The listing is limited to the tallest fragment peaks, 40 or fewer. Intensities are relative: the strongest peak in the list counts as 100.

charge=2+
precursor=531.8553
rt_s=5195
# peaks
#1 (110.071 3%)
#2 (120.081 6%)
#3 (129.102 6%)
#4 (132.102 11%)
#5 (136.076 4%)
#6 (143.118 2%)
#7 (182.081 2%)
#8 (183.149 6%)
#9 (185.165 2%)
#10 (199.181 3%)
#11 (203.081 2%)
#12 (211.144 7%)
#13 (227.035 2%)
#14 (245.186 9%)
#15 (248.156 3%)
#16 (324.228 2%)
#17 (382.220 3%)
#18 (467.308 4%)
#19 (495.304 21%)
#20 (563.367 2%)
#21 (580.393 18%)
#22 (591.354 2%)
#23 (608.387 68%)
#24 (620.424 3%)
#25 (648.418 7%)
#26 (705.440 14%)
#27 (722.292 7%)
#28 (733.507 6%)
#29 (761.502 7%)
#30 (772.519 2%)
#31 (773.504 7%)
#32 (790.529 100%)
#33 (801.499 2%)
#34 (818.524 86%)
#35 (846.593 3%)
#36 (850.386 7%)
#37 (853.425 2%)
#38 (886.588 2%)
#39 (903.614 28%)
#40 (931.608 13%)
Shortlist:
  RPQLLPLLL [very high]
Modifications: none
Chemical formula: C51H91N13O11
Monoisotopic mass: 1061.6961 Da
Matched intensity: 82%
Bonds covered: 6 of 8
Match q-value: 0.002
Taxon: Homo sapiens
Order taken from the database: R1-Q3
Matched peaks: a7 (790.529), b7 (818.524), b5 (608.387), a8 (903.614), b4 (495.304), a5 (580.393), b6 (705.440), b8 (931.608), y1 (132.102), y2 (245.186), internal-LP (211.144), internal-LP-28 (183.149), a4 (467.308), b4^2 (248.156), b3 (382.220), b7-17 (801.499), internal-LLP (324.228)

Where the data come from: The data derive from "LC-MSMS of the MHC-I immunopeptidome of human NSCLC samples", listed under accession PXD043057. The sample was prepared from Homo sapiens. No protease step here; the peptides were measured undigested. These spectra were measured on orbitrap.